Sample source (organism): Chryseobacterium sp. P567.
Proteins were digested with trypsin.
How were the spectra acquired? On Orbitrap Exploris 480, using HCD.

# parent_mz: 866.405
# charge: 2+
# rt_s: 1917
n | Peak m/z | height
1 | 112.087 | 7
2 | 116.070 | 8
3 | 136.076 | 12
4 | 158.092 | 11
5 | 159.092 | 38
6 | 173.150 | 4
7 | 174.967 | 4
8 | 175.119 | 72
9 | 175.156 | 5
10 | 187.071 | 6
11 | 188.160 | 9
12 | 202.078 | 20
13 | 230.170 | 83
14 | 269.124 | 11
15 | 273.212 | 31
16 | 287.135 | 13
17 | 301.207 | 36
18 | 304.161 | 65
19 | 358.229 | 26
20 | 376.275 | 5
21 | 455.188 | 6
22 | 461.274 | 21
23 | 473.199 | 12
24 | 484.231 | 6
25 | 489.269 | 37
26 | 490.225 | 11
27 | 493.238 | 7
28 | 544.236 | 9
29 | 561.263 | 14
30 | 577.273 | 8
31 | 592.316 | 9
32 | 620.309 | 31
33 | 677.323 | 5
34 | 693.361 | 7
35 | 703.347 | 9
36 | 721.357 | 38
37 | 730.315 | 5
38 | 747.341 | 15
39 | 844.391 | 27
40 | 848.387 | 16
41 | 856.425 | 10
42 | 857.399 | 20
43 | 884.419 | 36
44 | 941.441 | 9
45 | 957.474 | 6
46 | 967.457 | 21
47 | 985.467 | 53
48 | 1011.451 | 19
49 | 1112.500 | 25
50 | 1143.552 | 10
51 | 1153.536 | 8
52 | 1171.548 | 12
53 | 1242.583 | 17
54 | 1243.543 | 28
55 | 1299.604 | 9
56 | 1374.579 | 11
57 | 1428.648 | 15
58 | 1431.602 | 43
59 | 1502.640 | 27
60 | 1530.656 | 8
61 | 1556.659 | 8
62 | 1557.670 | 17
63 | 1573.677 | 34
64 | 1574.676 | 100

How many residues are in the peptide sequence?
Number of residues: 13.

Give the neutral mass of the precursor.
1730.795 Da, from (m/z − 1.00728) × 2.

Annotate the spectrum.
175.12 (y_1) | 304.16 (y_2) | 490.23 (y_4) | 561.26 (y_5) | 747.34 (y_6) | 848.39 (y_7) | 1011.45 (y_8) | 1112.50 (y_9) | 1243.54 (y_10) | 1374.58 (y_11) | 1431.60 (y_12) | 301.21 (b_1) | 358.23 (b_2) | 489.27 (b_3) | 620.31 (b_4) | 721.36 (b_5) | 884.42 (b_6) | 985.47 (b_7) | 1171.55 (b_8) | 1242.58 (b_9) | 1299.60 (b_10) | 1428.65 (b_11) | 158.09 (y_1-NH3) | 287.14 (y_2-NH3) | 473.20 (y_4-NH3) | 544.24 (y_5-NH3) | 730.32 (y_6-NH3) | 703.35 (b_5-H2O) | 967.46 (b_7-H2O) | 1153.54 (b_8-H2O) | 273.21 (a_1) | 461.27 (a_3) | 592.32 (a_4) | 693.36 (a_5) | 856.43 (a_6) | 957.47 (a_7) | 1143.55 (a_8) | 857.40 (precursor-H2O^2) | 187.07 (GE internal) | 112.09 (R-NH3 immonium) | 136.08 (Y immonium) | 159.09 (W immonium) | 230.17 (tag ion)

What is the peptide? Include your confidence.
(+229.16)-AGMMTYTWAGEER
Estimated confidence: confident

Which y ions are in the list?
y1, y2, y4, y5, y6, y7, y8, y9, y10, y11 and y12.